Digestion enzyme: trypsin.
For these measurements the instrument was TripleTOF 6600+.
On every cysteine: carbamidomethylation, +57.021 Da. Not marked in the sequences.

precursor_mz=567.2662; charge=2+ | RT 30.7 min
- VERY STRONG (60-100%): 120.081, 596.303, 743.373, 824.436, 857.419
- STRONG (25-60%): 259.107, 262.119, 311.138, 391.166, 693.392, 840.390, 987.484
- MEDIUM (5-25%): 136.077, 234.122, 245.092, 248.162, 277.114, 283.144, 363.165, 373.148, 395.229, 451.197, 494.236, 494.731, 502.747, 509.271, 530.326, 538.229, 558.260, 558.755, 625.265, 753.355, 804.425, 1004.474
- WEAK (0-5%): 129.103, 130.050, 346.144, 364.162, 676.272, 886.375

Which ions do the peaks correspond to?
imm. F: 120.081
y1-H2O: 129.103
b1: 130.050
internal-FN-CO: 234.122
y2: 248.162
b2-H2O: 259.107
internal-FN: 262.119
b2: 277.114
a3: 363.165
b3-H2O: 373.148
b3: 391.166
y3: 395.229
y8-NH3^2: 494.236
y8^2: 502.747
y4: 509.271
b4: 538.229
precursor-H2O^2: 558.260
precursor-NH3^2: 558.755
y5: 596.303
b5: 625.265
y6: 743.373
y7-NH3: 840.390
y7: 857.419
b7: 886.375
y8: 1004.474

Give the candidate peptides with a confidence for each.
[Acetyl]-SFNFSNFTK 99%

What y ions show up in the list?
y2, y3, y4, y5, y6, y7 and y8.

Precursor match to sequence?
theoretical_mz=567.2667; error=-0.9 ppm.